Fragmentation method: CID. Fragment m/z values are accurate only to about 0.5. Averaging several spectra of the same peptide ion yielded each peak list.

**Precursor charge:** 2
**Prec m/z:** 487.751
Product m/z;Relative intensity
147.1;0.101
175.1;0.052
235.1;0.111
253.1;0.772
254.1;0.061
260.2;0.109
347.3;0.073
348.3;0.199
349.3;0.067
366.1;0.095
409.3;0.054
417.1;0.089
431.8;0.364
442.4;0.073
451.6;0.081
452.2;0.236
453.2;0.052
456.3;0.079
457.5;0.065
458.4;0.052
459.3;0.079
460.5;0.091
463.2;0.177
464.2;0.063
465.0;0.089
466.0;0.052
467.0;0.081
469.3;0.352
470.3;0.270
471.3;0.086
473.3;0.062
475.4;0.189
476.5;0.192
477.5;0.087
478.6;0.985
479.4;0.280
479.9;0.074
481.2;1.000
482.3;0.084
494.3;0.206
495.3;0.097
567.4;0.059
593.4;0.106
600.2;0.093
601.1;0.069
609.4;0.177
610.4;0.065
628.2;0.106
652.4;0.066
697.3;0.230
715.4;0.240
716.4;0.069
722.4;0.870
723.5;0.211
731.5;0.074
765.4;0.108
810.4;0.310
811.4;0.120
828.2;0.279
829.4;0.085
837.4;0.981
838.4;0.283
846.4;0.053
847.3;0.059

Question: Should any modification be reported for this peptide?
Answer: No reportable modification.

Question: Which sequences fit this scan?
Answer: HDLDFSIK
Reliability: 0.99
Also possible: -

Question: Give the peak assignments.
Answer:
481.2,b4
478.6,precursor-H2O++
837.4,y7
722.4,y6
253.1,b2
810.4,b7-H2O
838.4,y7 M+1
715.4,b6
697.3,b6-H2O
723.5,y6 M+1
494.3,y4
609.4,y5
463.2,b4-H2O
811.4,b7-H2O M+1
235.1,b2-H2O
260.2,y2
628.2,b5
147.1,y1
366.1,b3
482.3,b4 M+1
347.3,y3
716.4,b6 M+1

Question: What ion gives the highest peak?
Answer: The peak at m/z 481.2 comes from b4, that is, the first 4 residues (HDLD), charge 1+.

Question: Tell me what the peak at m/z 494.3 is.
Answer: Peak m/z 494.3 -> y4: the last 4 residues (FSIK), charge 1+.